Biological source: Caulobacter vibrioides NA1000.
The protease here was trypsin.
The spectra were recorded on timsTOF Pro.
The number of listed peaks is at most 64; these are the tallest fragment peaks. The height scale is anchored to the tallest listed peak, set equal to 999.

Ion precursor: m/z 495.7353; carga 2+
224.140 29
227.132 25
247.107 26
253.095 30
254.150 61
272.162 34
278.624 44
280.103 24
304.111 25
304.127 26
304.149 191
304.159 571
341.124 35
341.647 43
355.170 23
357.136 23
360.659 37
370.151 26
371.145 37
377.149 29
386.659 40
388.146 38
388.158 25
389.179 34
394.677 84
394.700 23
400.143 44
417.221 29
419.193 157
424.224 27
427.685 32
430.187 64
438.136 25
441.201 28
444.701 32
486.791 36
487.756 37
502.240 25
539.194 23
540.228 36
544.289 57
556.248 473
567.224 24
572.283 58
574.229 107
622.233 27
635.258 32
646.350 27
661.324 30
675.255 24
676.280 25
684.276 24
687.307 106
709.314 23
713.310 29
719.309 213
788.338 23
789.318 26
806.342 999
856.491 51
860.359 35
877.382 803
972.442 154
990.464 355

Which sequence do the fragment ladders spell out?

Precursor: m/z 495.7353; charge: 2+; neutral mass: 989.456 Da.

Beginning at water plus a proton (19.018), read the y ions from the C-terminus:
y2 304.159: +285.141 = possibly E + R, or V + W (order not shown)
y3 419.193: +115.034 = D
y4 556.248: +137.055 = H
y5 719.309: +163.061 = Y
y6 806.342: +87.033 = S
y7 877.382: +71.040 = A
Subtracting the last y ion from MH+: 113.08 = L/I

b ladder, starting at 1.007 for a proton, read from the N-terminus:
b(n) 272.162: +271.155 = an open gap
b(n) 572.283: +300.121 = possibly H + Y, or N + W (order not shown)
b(n) 687.307: +115.024 = D
Whole peptide (MH+, less water) minus the last b ion: 285.15 = possibly E + R, or V + W (order not shown)

What the steps support is LASYHD(285.141 Da); they leave the rest open. I and L are not distinguished.

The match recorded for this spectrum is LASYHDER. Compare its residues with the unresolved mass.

Gap 285.141 -> ER (285.144)
Total: 989.457 Da calculated, 989.456 Da from the precursor.

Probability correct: 0.99
Fragment assignments:
y2 +ER: 304.159
y3 +D: 419.193
y4 +H: 556.248
y4 2+: 278.624
y5 +Y: 719.309
y6 +S: 806.342
y7 +A: 877.382
b3 +LAS: 272.162
b5 +YH: 572.283
b6 +D: 687.307
y6-H2O: 788.338
y6-NH3: 789.318
y6-H2O 2+: 394.677
y7-NH3: 860.359
y7-H2O 2+: 430.187
b3-H2O: 254.150
b4-H2O: 417.221
a5: 544.289
precursor: 990.464
internal-HD: 253.095